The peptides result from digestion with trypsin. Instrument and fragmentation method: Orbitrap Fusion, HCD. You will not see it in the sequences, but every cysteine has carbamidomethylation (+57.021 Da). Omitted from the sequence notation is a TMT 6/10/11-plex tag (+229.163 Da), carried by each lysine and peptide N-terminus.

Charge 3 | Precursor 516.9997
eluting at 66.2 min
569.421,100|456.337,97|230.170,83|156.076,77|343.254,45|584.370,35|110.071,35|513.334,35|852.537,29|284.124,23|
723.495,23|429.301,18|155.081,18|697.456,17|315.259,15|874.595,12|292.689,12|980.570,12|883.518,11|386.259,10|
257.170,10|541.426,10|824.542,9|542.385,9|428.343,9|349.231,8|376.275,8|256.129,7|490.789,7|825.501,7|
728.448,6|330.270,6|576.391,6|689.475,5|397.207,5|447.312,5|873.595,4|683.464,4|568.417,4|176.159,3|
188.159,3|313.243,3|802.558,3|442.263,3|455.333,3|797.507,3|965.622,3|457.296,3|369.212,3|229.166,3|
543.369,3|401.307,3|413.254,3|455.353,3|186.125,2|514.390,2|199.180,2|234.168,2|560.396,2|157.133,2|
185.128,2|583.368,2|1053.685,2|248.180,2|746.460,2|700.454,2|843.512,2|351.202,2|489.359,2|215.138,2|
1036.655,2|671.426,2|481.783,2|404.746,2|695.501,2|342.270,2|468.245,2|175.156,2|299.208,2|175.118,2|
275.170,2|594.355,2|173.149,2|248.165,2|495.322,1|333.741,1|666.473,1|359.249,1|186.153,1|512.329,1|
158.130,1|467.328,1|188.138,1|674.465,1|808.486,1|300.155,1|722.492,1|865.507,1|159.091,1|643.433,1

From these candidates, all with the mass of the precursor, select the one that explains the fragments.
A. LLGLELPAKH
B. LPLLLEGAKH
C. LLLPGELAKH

Answer: C (LLLPGELAKH).

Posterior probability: 0.99
Interpreted peaks:
y1	156.076
y2	513.334
y2++	257.170
y3	584.370
y3++	292.689
y4	697.456
y4++	349.231
y6	883.518
y6++	442.263
y7	980.570
y7++	490.789
b1	343.254
b2	456.337
b3	569.421
b4	666.473
b5	723.495
b6	852.537
b7	965.622
b8	1036.655
y2-H2O	495.322
y5-H2O	808.486
y5-H2O++	404.746
y6-H2O	865.507
y7-H2O++	481.783
a1	315.259
a2	428.343
a3	541.426
a5	695.501
a6	824.542
PG internal	155.081
LA-CO internal	157.133
LA internal	185.128
PGE internal	284.124
GEL internal	300.155
LPGE internal	397.207
AK-CO internal	401.307
AK internal	429.301
PGELA internal	468.245
LAK internal	542.385
ELAK internal	671.426
PGELAK internal	825.501
immonium H	110.071
whole tag	230.170